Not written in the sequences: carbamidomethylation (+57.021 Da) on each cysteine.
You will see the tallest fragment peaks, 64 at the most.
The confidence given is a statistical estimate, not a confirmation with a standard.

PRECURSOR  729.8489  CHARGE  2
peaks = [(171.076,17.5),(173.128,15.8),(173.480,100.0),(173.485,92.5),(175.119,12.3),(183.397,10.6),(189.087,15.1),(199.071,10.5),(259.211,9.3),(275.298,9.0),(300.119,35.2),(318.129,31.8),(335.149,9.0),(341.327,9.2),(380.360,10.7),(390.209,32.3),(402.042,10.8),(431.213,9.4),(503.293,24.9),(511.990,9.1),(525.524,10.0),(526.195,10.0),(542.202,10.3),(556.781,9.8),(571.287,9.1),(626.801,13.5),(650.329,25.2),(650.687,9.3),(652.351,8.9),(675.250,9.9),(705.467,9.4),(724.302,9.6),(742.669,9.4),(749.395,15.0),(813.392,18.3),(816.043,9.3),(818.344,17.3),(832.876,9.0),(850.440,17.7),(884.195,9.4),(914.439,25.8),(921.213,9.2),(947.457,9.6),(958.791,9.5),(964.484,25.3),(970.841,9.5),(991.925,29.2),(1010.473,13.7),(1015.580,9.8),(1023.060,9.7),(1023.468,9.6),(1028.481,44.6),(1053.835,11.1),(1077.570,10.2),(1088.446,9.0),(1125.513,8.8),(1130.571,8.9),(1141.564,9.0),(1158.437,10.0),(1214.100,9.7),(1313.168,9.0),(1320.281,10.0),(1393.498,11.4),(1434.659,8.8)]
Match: TSELNTYM(+15.99)LGSAR
Match confidence: 99%
Close rivals: none found
Modified residues: oxidation on M8
Elemental formula: C60H99N17O23S
Monoisotopic mass: 1457.6820 Da
Precursor mass error: +0.8 ppm
Cleavages seen: 9 of 12
From protein: Uncharacterized protein (CHLRE_02g086600v5, A8I8N5)
Protein positions: 466-478
Observed mass: 1457.683 Da
Order not shown by the fragments: T1-S2, G10-A12
Peak annotations: 175.12 -> y1 | 390.21 -> y4 | 503.29 -> y5 | 650.33 -> y6 | 813.39 -> y7 | 914.44 -> y8 | 1028.48 -> y9 | 1141.56 -> y10 | 571.29 -> y10²⁺ | 189.09 -> b2 | 318.13 -> b3 | 431.21 -> b4 | 749.40 -> y7-CH4SO | 850.44 -> y8-CH4SO | 964.48 -> y9-CH4SO | 1010.47 -> y9-H2O | 1077.57 -> y10-CH4SO | 626.80 -> y11-H2O²⁺ | 171.08 -> b2-H2O | 300.12 -> b3-H2O | 526.20 -> int. NTYM(+15.99)

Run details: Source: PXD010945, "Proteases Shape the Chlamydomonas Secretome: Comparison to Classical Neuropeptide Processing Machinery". The biological source of the sample is Chlamydomonas reinhardtii. Sample details: material: soluble secretome of mating gametes; extract: SDS-PAGE gel slice, tryptic digest. Proteins were subjected to digestion with trypsin. MS2 spectra: HCD, acquired on Orbitrap Fusion.